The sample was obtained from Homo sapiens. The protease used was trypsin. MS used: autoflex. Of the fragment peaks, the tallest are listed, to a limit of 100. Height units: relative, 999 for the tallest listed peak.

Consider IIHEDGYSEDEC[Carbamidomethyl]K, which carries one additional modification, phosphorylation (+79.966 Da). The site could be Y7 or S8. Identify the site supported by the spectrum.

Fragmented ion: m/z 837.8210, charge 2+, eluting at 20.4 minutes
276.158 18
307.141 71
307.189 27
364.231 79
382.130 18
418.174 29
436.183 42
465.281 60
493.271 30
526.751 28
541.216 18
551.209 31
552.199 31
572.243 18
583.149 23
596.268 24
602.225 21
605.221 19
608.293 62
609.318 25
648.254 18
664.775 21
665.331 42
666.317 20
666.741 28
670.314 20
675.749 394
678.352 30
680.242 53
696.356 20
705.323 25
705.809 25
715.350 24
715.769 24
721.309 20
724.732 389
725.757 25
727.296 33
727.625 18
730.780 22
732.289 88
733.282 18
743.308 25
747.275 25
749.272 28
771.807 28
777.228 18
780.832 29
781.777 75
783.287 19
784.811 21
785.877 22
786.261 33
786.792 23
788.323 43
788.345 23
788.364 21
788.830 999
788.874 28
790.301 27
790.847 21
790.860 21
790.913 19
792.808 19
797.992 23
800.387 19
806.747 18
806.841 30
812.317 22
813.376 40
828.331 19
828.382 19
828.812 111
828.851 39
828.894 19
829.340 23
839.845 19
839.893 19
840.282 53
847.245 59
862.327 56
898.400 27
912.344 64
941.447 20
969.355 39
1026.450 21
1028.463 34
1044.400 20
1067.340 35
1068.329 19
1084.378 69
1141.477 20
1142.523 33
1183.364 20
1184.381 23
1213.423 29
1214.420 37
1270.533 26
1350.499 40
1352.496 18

Site = S8; peptide = IIHEDGYS[Phospho]EDEC[Carbamidomethyl]K. b7 at 828.382 and y6 at 847.245 will fit S8 but will not fit Y7.

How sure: confident
Matched peaks:
m/z 307.141: y2
m/z 436.183: y3
m/z 551.209: y4
m/z 680.242: y5
m/z 847.245: y6
m/z 1067.340: y8
m/z 724.732: y11²⁺
m/z 364.231: b3
m/z 493.271: b4
m/z 608.293: b5
m/z 828.382: b7
m/z 418.174: y3-H2O
m/z 749.272: y6-H3PO4
m/z 912.344: y7-H3PO4
m/z 969.355: y8-H3PO4
m/z 1084.378: y9-H3PO4
m/z 1213.423: y10-H3PO4
m/z 732.289: y12-H3PO4²⁺
m/z 1026.450: b9-H3PO4
m/z 1141.477: b10-H3PO4
m/z 675.749: b11-H2O²⁺
m/z 715.769: b12-H3PO4²⁺
m/z 465.281: a4
m/z 800.387: a7
m/z 788.830: parent-H3PO4²⁺
m/z 828.812: parent-H2O²⁺
m/z 382.130: HED internal
m/z 1214.420: y10-H3PO4+i